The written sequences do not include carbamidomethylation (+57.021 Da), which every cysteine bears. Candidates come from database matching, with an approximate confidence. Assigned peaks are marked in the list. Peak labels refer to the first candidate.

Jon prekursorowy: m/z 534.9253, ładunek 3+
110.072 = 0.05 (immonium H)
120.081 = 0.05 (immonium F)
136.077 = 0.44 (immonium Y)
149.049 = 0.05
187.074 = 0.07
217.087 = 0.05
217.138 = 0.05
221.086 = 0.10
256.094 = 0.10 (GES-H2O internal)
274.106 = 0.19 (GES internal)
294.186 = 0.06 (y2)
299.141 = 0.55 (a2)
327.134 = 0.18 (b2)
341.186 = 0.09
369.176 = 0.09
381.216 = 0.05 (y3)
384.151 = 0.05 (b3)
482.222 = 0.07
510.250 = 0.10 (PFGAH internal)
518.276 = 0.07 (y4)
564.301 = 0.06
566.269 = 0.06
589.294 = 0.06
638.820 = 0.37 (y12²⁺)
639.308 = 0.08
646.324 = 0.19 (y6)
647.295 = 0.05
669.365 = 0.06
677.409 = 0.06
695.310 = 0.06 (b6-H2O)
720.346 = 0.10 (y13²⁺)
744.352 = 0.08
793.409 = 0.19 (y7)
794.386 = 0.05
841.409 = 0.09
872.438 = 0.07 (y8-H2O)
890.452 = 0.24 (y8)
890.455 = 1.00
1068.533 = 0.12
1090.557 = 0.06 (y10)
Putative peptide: YYGESLPFGAHSFK [0.99]
Modifications: none
Precursor mass error: +1.6 ppm
Bonds covered: 10 of 13
Precursor neutral mass: 1601.754 Da
Order not fixed by the main ion series: S5-L6, G9-A10, F13-K14

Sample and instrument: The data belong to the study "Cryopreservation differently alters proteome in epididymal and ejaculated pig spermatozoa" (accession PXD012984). The sample was obtained from Sus scrofa domesticus. Sample details: material: spermatozoa. Cleaved with trypsin. Spectra from TripleTOF 5600.